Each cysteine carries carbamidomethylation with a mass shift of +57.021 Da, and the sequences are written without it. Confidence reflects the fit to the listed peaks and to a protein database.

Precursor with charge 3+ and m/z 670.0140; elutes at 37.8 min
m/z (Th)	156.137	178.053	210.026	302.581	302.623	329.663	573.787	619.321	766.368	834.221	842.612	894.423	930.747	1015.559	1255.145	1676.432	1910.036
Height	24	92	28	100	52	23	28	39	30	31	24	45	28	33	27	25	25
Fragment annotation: {"1015.559": "y9", "619.321": "b5", "766.368": "b6 +M(+15.99)", "894.423": "b7 +Q"}
Peptide call: ARYEVM(+15.99)QVNSQLNALQK
Confidence: fairly confident, 90%
Modifications: oxidation on M6
Bonds covered: 4 of 16
From protein: serine--tRNA ligase (ASPBRDRAFT_184768, A0A1L9UAU1)
Protein's organism: Aspergillus brasiliensis
Neutral mass: 2007.020 Da

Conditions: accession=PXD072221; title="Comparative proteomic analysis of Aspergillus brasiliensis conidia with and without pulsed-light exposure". Organism(s): Aspergillus brasiliensis CBS 101740. Sample details: strain: CBS 101740; material: conidia; treatment: untreated control; dose: 0 J/cm2. The digestion used trypsin. The peptides were measured on Q Exactive HF.